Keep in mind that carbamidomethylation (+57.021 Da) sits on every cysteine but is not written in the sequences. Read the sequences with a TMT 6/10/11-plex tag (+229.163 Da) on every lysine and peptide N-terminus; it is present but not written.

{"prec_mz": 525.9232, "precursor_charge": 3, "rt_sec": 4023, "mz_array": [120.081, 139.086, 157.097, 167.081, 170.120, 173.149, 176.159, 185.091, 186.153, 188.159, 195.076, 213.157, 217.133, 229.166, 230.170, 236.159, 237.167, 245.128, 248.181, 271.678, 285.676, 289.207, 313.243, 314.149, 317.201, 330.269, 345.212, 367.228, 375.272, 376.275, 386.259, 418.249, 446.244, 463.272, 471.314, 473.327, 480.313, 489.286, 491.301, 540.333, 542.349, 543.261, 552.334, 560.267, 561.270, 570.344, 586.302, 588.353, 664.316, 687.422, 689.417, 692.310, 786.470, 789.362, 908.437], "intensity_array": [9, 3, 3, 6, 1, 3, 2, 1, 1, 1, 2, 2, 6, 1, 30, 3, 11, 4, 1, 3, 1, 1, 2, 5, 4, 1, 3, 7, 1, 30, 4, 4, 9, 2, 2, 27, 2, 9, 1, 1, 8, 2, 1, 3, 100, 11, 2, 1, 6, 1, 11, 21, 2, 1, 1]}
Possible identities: {"SEDMPFS(ph)PK": "99%"}
Modified residues: phosphorylation on S7
Chemical formula: C61[13C]8H109N12[15N]2O23PS
Calculated monoisotopic mass: 1574.7457 Da
Explained intensity: 77%
Backbone bonds with an ion: 7 of 8
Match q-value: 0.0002
Source protein: TP53-binding protein 1 (TP53BP1, Q12888)
Position in protein: 259-267
Order taken from the database: F6-S7
Peak assignments: imm(F) at 120.081, internal-PF-CO at 217.133, tag ion at 230.170, y2²⁺ at 237.167, internal-PF at 245.128, y3-H3PO4²⁺ at 271.678, a1 at 289.207, b1 at 317.201, y4-H3PO4²⁺ at 345.212, y1 at 376.275, a2 at 418.249, b2 at 446.244, y2 at 473.327, y3-H3PO4 at 542.349, b3-H2O at 543.261, b3 at 561.270, a4 at 664.316, y4-H3PO4 at 689.417, b4 at 692.310, y5-H3PO4 at 786.470, b5 at 789.362

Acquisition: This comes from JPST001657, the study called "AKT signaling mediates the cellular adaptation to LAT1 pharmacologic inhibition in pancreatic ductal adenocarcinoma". Biological source: Homo sapiens. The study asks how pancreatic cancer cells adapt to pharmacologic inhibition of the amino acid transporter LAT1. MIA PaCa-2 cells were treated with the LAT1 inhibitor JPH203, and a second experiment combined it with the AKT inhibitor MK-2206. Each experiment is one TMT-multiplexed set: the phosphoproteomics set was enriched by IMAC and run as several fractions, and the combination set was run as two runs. Digestion was done with trypsin. Data were collected on Q Exactive.